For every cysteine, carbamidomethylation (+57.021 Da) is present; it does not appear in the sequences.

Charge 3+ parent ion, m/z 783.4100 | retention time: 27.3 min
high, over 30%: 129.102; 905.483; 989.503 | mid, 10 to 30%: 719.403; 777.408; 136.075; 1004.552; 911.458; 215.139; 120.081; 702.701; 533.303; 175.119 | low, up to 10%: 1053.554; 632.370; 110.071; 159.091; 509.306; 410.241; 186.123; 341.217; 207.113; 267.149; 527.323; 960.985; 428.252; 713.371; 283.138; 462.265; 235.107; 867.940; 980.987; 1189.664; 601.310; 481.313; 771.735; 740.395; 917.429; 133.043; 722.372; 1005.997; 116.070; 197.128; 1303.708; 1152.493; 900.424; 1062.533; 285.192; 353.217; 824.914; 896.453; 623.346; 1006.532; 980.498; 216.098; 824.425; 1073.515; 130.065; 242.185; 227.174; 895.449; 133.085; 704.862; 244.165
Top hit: ELKGVSSSQENGKVWSVASTVR
Probability: 0.99
Runners-up: none in contention
Modified residues: none
Formula: C100H166N30O35
Calculated monoisotopic mass: 2347.2132 Da
Error: -2.1 ppm
Share of listed intensity explained: 59%
Bonds covered: 16 of 21
Taxon: Homo sapiens
Precursor neutral mass: 2347.208 Da
Peak assignments:
159.091  W immonium
175.119  y1+
186.123  internal-KG
215.139  a2+
216.098  internal-SQ
242.185  internal-LK
285.192  internal-KGV
353.217  b3-H2O+
410.241  b4-H2O+
428.252  b4+
462.265  y4+
509.306  b5-H2O+
527.323  b5+
533.303  y5+
632.370  y6+
702.701  y20+++
713.371  b14-H2O++
719.403  y7+
722.372  b14++
740.395  y21+++
777.408  p-H2O+++
824.425  y15++
867.940  y16++
905.483  y8+
911.458  y17++
960.985  y18++
980.498  y19-H2O++
980.987  y19-NH3++
989.503  y19++
1004.552  y9+
1053.554  y20++
1189.664  y11+
1303.708  y12+

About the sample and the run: The biological source of the sample is Homo sapiens. Sample details: material: urine; clinical group: healthy; extract: protein fraction (ultrafiltration retentate, digested); fraction: fraction 7-9; method: LC-MS/MS, Q Exactive. Fragmentation mode: HCD.